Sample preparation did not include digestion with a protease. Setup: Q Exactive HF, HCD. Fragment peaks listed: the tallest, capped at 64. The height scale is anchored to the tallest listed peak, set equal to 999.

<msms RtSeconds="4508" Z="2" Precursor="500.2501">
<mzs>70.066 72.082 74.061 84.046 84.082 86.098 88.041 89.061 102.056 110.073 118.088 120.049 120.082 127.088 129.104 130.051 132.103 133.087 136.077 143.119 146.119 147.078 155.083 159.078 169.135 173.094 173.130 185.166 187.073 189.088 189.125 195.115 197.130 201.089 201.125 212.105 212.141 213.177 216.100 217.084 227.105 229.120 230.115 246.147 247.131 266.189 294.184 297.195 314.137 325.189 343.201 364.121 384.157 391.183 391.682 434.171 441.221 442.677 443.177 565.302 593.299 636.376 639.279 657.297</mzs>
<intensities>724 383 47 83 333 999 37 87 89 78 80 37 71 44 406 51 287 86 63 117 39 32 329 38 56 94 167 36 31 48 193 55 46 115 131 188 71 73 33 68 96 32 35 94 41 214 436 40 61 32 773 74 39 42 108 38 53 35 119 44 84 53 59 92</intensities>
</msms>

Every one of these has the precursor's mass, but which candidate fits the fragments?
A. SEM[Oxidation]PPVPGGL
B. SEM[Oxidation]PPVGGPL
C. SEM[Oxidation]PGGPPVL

The answer is A, SEM[Oxidation]PPVPGGL. Number of matched b and y ions: 8 for A, 6 for B and 4 for C.

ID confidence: firm
Matched peaks:
| m/z | ion |
|---|---|
| 132.103 | y1 |
| 189.125 | y2 |
| 246.147 | y3 |
| 343.201 | y4 |
| 636.376 | y7 |
| 217.084 | b2 |
| 364.121 | b3 |
| 657.297 | b6 |
| 325.189 | y4-H2O |
| 593.299 | b6-CH4SO |
| 189.088 | a2 |
| 127.088 | internal PG-CO |
| 155.083 | internal PG |
| 169.135 | internal PV-CO |
| 195.115 | internal PP |
| 197.130 | internal PV |
| 212.105 | internal PGG |
| 294.184 | internal PPV |
| 441.221 | internal M[Oxidation]PPV |
| 70.066 | P immonium |
| 72.082 | V immonium |
| 84.046 | E-H2O immonium |
| 86.098 | L/I immonium |
| 102.056 | E immonium |